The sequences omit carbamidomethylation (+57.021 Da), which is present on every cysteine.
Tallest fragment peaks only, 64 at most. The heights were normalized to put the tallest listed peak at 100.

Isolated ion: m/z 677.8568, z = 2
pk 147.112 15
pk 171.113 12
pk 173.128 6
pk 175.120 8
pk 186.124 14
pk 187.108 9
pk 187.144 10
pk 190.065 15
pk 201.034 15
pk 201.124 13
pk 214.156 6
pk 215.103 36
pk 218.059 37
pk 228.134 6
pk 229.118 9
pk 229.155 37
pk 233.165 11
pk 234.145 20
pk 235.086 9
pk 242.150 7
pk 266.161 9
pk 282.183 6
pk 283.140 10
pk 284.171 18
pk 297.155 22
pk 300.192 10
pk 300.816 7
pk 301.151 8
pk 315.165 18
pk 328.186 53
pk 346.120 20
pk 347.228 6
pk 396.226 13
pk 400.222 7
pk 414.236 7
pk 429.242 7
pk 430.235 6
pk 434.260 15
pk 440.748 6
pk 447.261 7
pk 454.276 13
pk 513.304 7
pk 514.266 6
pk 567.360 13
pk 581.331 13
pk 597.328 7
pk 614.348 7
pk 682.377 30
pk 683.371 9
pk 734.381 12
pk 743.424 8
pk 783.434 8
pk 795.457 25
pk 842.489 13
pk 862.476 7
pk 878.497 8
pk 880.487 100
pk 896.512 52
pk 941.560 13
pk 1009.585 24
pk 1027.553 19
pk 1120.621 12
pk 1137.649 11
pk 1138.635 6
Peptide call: GCQLTLTFSISK (99%)
Elemental formula: C59H99N15O19S
Calculated mass: 1353.6962 Da
Precursor error: +2.1 ppm
Bond coverage: 10 of 11
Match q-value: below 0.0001
From protein: Kynureninase (Kynu, P70712)
Protein positions: 400-411
Protein's organism: Rattus norvegicus
Neutral mass: 1353.699 Da
Fragment matches:
pk 147.112 15 = y1
pk 171.113 12 = ?
pk 173.128 6 = ?
pk 175.120 8 = ?
pk 186.124 14 = ?
pk 187.108 9 = ?
pk 187.144 10 = ?
pk 190.065 15 = a2
pk 201.034 15 = ?
pk 201.124 13 = ?
pk 214.156 6 = ?
pk 215.103 36 = ?
pk 218.059 37 = b2
pk 228.134 6 = ?
pk 229.118 9 = ?
pk 229.155 37 = ?
pk 233.165 11 = ?
pk 234.145 20 = y2
pk 235.086 9 = ?
pk 242.150 7 = ?
pk 266.161 9 = ?
pk 282.183 6 = ?
pk 283.140 10 = ?
pk 284.171 18 = ?
pk 297.155 22 = ?
pk 300.192 10 = ?
pk 300.816 7 = ?
pk 301.151 8 = ?
pk 315.165 18 = ?
pk 328.186 53 = ?
pk 346.120 20 = b3
pk 347.228 6 = y3
pk 396.226 13 = ?
pk 400.222 7 = ?
pk 414.236 7 = ?
pk 429.242 7 = ?
pk 430.235 6 = ?
pk 434.260 15 = y4
pk 440.748 6 = ?
pk 447.261 7 = ?
pk 454.276 13 = ?
pk 513.304 7 = ?
pk 514.266 6 = ?
pk 567.360 13 = ?
pk 581.331 13 = y5
pk 597.328 7 = ?
pk 614.348 7 = ?
pk 682.377 30 = y6
pk 683.371 9 = ?
pk 734.381 12 = ?
pk 743.424 8 = ?
pk 783.434 8 = ?
pk 795.457 25 = y7
pk 842.489 13 = ?
pk 862.476 7 = ?
pk 878.497 8 = y8-H2O
pk 880.487 100 = ?
pk 896.512 52 = y8
pk 941.560 13 = ?
pk 1009.585 24 = y9
pk 1027.553 19 = ?
pk 1120.621 12 = y10-NH3
pk 1137.649 11 = y10
pk 1138.635 6 = ?
Further peaks fit a co-eluting peptide: VDLFPTDIGLHK, charge 2, m/z 677.87; its peaks: b2 215.103, y2 284.171, b3 328.186, y4 454.276, y5 567.360, y7 783.434, y8 880.487, y9 1027.553

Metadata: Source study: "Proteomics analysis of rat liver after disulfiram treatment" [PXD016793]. The sample under study is from Rattus norvegicus. Sample conditions: strain: Sprague-Dawley; material: liver; treatment: disulfiram; dose: 100 mg/kg body weight; medium: standard diet; time: 12 weeks. The protease here was trypsin. Tandem mass spectra were obtained on Q Exactive by means of HCD fragmentation.